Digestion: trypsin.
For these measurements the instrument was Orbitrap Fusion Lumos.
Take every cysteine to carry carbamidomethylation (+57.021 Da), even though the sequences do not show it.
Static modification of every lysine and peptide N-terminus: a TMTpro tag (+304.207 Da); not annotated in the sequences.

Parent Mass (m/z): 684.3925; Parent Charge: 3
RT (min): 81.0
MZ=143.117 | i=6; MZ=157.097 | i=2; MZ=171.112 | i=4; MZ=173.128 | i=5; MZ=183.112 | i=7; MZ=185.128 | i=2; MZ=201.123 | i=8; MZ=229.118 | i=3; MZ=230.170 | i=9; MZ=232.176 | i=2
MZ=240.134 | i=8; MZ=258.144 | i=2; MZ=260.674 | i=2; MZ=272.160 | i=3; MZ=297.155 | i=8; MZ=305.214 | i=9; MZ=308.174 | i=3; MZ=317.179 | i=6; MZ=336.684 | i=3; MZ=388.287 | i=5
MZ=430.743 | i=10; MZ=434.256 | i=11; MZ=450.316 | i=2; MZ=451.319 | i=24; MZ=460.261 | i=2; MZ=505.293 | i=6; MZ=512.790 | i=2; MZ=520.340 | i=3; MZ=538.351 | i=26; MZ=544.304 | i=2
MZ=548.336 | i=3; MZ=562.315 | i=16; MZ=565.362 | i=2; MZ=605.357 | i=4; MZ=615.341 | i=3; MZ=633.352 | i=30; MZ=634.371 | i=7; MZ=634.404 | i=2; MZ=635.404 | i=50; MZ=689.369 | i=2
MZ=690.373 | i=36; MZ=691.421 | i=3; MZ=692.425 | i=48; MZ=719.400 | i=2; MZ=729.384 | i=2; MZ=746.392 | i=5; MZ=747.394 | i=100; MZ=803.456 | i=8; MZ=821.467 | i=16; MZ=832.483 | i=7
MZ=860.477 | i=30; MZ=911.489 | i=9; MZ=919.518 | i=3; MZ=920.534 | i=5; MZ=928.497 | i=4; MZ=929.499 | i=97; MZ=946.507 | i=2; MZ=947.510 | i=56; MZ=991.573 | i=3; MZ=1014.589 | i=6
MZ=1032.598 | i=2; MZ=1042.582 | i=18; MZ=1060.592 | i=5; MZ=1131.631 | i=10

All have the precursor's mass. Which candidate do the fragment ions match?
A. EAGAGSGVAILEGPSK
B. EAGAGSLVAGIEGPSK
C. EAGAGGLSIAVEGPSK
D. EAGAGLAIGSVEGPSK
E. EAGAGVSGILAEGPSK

The answer is C, EAGAGGLSIAVEGPSK.

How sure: secure
Assignments:
  747.394 b6+
  929.499 b8-H2O+
  947.510 b8+
  635.404 y3+
  692.425 y4+
  690.373 b5+
  633.352 b4+
  860.477 b7+
  538.351 y2+
  451.319 y1+
  1042.582 b9-H2O+
  821.467 y5+
  562.315 b3+
  434.256 b1+
  1131.631 b10+
  305.214 intact tag
  201.123 int(LS)
  240.134 int(GLS-H2O)
  803.456 y5-H2O+
  832.483 a7+
  183.112 int(LS-H2O)
  505.293 b2+
  143.117 int(GL-CO)
  1060.592 b9+
  920.534 y6+
  173.128 int(LS-CO)
  171.112 int(GL)
  605.357 a4+
  615.341 b4-H2O+
  272.160 int(SIA)
  520.340 y2-H2O+
  919.518 a8+
  229.118 int(VE)
  991.573 y7+
  1032.598 a9+
  729.384 b6-H2O+
  719.400 a6+
  185.128 int(IA)
  258.144 int(GLS)
  544.304 b3-H2O+
  260.674 y2-H2O++